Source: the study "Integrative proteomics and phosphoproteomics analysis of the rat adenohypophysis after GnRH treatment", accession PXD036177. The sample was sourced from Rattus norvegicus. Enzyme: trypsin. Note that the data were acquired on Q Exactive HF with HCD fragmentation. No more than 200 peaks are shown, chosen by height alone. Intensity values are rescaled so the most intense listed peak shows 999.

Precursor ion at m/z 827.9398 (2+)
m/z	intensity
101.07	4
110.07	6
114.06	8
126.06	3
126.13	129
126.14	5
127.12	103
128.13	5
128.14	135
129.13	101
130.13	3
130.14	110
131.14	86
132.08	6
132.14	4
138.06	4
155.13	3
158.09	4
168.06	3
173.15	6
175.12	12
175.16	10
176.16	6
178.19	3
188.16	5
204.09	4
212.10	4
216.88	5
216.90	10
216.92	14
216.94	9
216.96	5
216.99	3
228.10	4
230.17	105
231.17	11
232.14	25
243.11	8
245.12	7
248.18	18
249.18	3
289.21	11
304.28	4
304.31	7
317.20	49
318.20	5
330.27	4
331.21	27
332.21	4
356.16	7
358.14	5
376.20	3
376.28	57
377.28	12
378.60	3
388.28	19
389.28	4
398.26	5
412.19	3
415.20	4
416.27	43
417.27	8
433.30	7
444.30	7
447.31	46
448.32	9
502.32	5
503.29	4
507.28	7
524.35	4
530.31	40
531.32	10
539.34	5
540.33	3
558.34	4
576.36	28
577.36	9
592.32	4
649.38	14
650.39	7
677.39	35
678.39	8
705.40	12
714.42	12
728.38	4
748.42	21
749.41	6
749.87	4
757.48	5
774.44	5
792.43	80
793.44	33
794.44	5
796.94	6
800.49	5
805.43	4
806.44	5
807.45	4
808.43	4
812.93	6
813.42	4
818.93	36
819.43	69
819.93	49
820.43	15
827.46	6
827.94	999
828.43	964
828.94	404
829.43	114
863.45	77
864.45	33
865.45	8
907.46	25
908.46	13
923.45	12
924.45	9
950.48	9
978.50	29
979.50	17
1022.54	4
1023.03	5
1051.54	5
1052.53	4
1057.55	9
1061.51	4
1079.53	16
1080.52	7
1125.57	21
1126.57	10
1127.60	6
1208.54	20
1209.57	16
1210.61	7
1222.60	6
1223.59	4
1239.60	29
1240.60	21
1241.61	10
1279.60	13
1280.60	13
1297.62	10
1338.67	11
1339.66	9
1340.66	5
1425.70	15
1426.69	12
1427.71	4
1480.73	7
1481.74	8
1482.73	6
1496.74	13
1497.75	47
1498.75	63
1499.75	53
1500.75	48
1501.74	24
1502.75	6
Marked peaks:
y1 +K[+229.1629]	376.28
y2 +A	447.31
y3 +E	576.36
y4 +E	705.40
y5 +S	792.43
y6 +D	907.46
y7 +A	978.50
y8 +F	1125.57
y9 +N	1239.60
y10 +V	1338.67
b1 +[+229.1629]-S	317.20
b2 +V	416.27
b3 +N	530.31
b4 +F	677.39
b5 +A	748.42
b6 +D	863.45
b7 +S	950.48
b8 +E	1079.53
b10 +EA	1279.60
y3-H2O	558.34
b2-H2O	398.26
b8-H2O	1061.51
a1	289.21
a2	388.28
a3	502.32
a4	649.38
precursor-H2O++	818.93
precursor-NH3++	819.43
precursor++	827.94
whole tag	230.17
reporter ion	126.13
reporter ion	127.12
reporter ion	128.13
reporter ion	128.14
reporter ion	129.13
reporter ion	130.14
reporter ion	131.14
reporter ion M+1	132.14
whole tag M+1	231.17
b1 M+1	318.20
y1 M+1	377.28
b2 M+1	417.27
y2 M+1	448.32
b3 M+1	531.32
y3 M+1	577.36
a4 M+1	650.39
b4 M+1	678.39
y5 M+1	793.44
y5 M+2	794.44
precursor-NH3++ M+1	819.93
precursor-NH3++ M+2	820.43
precursor++ M+1	828.43
precursor++ M+2	828.94
b6 M+1	864.45
b6 M+2	865.45
y6 M+1	908.46
y7 M+1	979.50
y8 M+1	1126.57
y9 M+1	1240.60
y9 M+2	1241.61
b10 M+1	1280.60
Best hit: [+229.1629]-SVNFADSEEAK[+229.1629] (confidence 0.99)
Modified residues: a TMT 6/10/11-plex tag on the N-terminus and a TMT 6/10/11-plex tag on K11; Chemical formula: C66[13C]8H117N15[15N]2O25; Share of listed intensity explained: 82%; Bond coverage: 10 of 10; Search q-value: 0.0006; Precursor neutral mass: 1653.865 Da; Specificity: one end was not made by the enzyme; Residues whose order the peaks leave open: none